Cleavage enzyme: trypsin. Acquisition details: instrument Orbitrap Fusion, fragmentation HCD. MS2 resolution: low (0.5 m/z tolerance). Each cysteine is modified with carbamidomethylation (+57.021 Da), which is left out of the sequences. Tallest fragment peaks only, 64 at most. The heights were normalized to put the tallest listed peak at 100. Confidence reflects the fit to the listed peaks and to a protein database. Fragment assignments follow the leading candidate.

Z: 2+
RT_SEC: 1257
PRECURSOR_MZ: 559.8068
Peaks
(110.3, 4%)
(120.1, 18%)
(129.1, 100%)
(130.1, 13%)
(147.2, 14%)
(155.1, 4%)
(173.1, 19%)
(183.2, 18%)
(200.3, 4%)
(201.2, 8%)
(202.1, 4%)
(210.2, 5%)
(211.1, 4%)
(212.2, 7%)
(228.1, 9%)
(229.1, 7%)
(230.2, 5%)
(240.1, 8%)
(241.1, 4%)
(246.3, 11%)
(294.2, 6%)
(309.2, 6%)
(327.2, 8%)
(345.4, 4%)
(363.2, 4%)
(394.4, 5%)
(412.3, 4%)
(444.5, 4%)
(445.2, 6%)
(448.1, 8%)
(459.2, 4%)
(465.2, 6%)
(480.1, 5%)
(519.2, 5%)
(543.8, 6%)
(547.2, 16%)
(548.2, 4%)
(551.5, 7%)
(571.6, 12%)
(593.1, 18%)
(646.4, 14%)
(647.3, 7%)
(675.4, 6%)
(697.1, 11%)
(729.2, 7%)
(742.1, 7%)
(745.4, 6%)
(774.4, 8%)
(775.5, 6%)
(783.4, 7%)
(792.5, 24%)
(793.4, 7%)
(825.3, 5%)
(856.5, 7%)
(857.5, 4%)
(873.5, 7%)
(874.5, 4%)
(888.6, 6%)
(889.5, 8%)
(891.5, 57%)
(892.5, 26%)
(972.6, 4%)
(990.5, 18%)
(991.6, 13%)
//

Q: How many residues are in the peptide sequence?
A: 10 residues.

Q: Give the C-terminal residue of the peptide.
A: Lysine, K.

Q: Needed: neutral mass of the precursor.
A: From (m/z − 1.00728) × 2 we get 1117.599 Da.

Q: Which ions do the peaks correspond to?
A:
129.1: y1-H2O
147.2: y1
200.3: a2
210.2: b2-H2O
228.1: b2
363.2: y3
547.2: y5
548.2: y5 isotope
675.4: y6
873.5: y8-H2O
891.5: y8
892.5: y8 isotope
990.5: y9
991.6: y9 isotope

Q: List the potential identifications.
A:
- KVDTKPSSEK, firm, 99%